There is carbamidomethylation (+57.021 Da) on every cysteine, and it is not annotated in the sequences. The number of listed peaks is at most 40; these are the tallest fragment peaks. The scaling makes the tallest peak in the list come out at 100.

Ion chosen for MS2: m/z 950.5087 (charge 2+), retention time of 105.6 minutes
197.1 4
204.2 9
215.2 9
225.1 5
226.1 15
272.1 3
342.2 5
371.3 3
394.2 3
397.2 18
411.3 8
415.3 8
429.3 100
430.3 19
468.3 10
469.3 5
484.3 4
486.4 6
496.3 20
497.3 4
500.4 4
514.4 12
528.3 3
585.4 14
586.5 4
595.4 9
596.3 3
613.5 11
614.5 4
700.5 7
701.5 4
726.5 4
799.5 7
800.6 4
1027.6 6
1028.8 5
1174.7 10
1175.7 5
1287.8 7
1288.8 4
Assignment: ELGDVVLFDIVDGVPQGK
ID confidence: almost certain, 99%
Lower-ranked matches: n/a
Modified residues: none; Elemental formula: C86H138N20O28; Bonds covered: 11 of 17; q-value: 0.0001; Species: Methylorubrum extorquens
Interpreted peaks: 429.3: y(4) | 496.3: b(5)-H2O | 430.3: y(4) iso1 | 397.2: b(4)-H2O | 585.4: y(6) | 514.4: b(5) | 613.5: b(6) | 1174.7: y(11) | 215.2: a(2) | 595.4: b(6)-H2O | 204.2: y(2) | 415.3: b(4) | 411.3: y(4)-H2O | 700.5: y(7) | 1287.8: y(12) | 799.5: y(8) | 1027.6: y(10) | 486.4: a(5) | 1175.7: y(11) iso1 | 225.1: b(2)-H2O | 586.5: y(6) iso1 | 1288.8: y(12) iso1 | 614.5: b(6) iso1 | 726.5: b(7) | 701.5: y(7) iso1 | 800.6: y(8) iso1 | 528.3: y(5) | 272.1: a(3) | 596.3: b(6)-H2O iso1

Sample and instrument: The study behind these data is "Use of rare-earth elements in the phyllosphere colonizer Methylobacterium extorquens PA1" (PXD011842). Species sampled: Methylorubrum extorquens PA1. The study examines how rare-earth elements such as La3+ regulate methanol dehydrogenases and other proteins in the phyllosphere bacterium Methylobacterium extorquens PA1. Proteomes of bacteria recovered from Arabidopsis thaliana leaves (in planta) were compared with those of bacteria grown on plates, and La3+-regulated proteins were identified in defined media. The proteins were cleaved with trypsin. Mass spectrometer: Orbitrap Fusion. Fragmentation method: HCD. Fragments were measured at unit resolution, so match them within 0.5 m/z.